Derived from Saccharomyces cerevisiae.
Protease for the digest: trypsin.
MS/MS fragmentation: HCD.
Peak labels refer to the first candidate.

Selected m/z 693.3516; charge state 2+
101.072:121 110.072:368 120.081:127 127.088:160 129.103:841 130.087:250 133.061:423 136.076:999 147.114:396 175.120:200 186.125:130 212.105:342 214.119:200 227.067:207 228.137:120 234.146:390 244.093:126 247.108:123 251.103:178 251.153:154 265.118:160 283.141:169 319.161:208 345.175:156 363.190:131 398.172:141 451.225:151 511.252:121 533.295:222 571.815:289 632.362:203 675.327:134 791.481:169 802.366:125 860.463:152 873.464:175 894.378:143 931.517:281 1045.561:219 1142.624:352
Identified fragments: 101.07 imm. Q, 129.10 y1-H2O, 130.09 y1-NH3, 147.11 y1, 227.07 b2-NH3, 244.09 b2, 283.14 int(PNA), 319.16 y3, 511.25 int(PNADI), 533.30 y5, 571.82 y11^2, 632.36 y6, 860.46 y8, 931.52 y9, 1045.56 y10, 1142.62 y11
Best hit: DQPNADIVTIGDK, very strong
Modifications: none; Calculated mass: 1384.6834 Da; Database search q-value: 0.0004; Source protein: ATP synthase subunit gamma, mitochondrial (ATP3, P38077); Location: 134-146; Organism: Saccharomyces cerevisiae; Measured neutral mass: 1384.689 Da; Cleavage: one end was not made by the enzyme; Order not shown by the fragments: D1-Q2, D6-I7, T9-I10, G11-D12